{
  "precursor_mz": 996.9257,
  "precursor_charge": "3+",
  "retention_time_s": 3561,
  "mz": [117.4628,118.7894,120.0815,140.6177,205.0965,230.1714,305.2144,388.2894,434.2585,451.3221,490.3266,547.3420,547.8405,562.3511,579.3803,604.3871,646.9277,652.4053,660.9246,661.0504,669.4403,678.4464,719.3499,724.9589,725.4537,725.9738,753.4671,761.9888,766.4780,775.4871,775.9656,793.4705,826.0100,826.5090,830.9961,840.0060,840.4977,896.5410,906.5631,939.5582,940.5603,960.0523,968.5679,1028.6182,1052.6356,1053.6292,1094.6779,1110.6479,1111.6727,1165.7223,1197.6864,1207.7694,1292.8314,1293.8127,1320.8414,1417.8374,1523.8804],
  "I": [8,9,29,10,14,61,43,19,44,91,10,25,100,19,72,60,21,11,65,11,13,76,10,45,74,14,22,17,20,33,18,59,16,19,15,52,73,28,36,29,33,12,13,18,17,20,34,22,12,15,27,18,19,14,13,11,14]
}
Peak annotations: 120.0815 imm. F; 205.0965 int GF; 305.2144 intact tag; 434.2585 b1; 451.3221 y1; 490.3266 b3(2+); 547.3420 b2; 547.8405 b4(2+); 562.3511 y2-NH3; 579.3803 y2; 604.3871 b5(2+); 652.4053 b6-NH3(2+); 660.9246 b6(2+); 678.4464 y3; 724.9589 b7(2+); 766.4780 b8-H2O(2+); 775.4871 b8(2+); 793.4705 y4; 830.9961 b9-H2O(2+); 840.0060 b9(2+); 896.5410 b10(2+); 906.5631 y5; 960.0523 b12-NH3(2+); 968.5679 b12(2+); 1053.6292 y6; 1094.6779 b4; 1110.6479 y7; 1197.6864 y8; 1207.7694 b5; 1320.8414 b6
First choice: [TMTpro]-ELK[TMTpro]DLLQTELSGFLDVQK[TMTpro]
Estimated probability: 99%
Mods: a TMTpro tag on the N-terminus, a TMTpro tag on K3 and a TMTpro tag on K18 | Elemental formula: C117[13C]21H229N25[15N]6O40 | Monoisotopic mass: 2987.7365 Da | Measured neutral mass: 2987.755 Da | Order not shown by the fragments: none

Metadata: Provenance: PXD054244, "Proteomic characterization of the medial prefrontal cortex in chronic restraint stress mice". The origin of the sample is Mus musculus. Sample details: material: medial prefrontal cortex. The digestion used trypsin. Spectrometer: Orbitrap Fusion Lumos.